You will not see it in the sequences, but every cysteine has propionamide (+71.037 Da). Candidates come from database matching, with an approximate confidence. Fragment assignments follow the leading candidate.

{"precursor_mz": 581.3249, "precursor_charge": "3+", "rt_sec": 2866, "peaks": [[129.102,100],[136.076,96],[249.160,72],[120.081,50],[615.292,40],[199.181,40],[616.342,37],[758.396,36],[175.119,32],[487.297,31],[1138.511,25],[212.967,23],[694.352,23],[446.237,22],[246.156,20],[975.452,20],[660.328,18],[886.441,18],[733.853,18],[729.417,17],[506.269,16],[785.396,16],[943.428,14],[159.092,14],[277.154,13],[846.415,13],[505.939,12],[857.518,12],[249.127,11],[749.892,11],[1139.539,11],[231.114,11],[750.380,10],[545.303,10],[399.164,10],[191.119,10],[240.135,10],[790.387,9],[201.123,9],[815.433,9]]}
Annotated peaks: a2 199.181; y6 616.342; y13 2+ 758.396; y1 175.119; y5 487.297; y12 2+ 694.352; y7 729.417; Imm-W 159.092; y8 857.518; y13-NH3 2+ 749.892
Match: LLKNDWDKLEGVGVR 99%
Modifications: none
Molecular formula: C78H128N22O23
Precursor error: +0.3 ppm
Intensity explained: 26%
Protein: Podocalyxin (PODXL, F1MLI8)
Position in protein: 375-389
Observed mass: 1740.953 Da
Residues the ladder does not order: N4-D7, G11-V14
Likely also present: YLAEKYEWDVAEAR, 3+, precursor 581.62. Ions: y2 246.156; b2 277.154; y4 446.237; y5 545.303; y6 660.328; y8 975.452; y9 1138.511

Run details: Taxonomy: Bos taurus. Experimental condition: strain: German Holstein; material: kidney cortex and medulla; medium: total mixed ration, 15% crude protein. Digestion was done with trypsin. Data acquired on Q Exactive HF.